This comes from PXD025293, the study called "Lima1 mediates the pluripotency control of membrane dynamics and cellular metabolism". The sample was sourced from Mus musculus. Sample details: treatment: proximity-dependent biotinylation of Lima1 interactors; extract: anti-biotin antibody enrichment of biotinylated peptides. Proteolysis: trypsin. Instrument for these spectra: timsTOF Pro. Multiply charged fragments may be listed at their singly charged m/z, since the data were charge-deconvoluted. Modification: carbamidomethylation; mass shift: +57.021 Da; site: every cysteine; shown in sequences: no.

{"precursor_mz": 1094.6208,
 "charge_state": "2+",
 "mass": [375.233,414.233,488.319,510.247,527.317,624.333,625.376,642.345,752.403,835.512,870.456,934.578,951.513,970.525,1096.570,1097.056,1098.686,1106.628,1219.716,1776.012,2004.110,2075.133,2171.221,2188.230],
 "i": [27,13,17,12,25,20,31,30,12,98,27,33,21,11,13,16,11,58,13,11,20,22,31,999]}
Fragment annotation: 375.233 is y_3, 488.319 is y_4, 625.376 is y_5, 835.512 is y_7, 934.578 is y_8, 1106.628 is y_10, 1219.716 is y_11, 2004.110 is y_18, 2075.133 is y_19, 414.233 is b_4, 527.317 is b_5, 642.345 is b_6, 870.456 is b_8, 624.333 is b_6-H2O, 951.513 is b_9-H2O, 2188.230 is precursor
Possible peptides:
1. LAQTLDLDVLGDVPLHLSIR | very high, 99%
Mods: none; Precursor mass error: +0.3 ppm; Explained intensity: 93%; Bonds covered: 13 of 19; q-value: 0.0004; Source protein: Iron-sulfur cluster transfer protein NUBPL (Nubpl, Q9CWD8)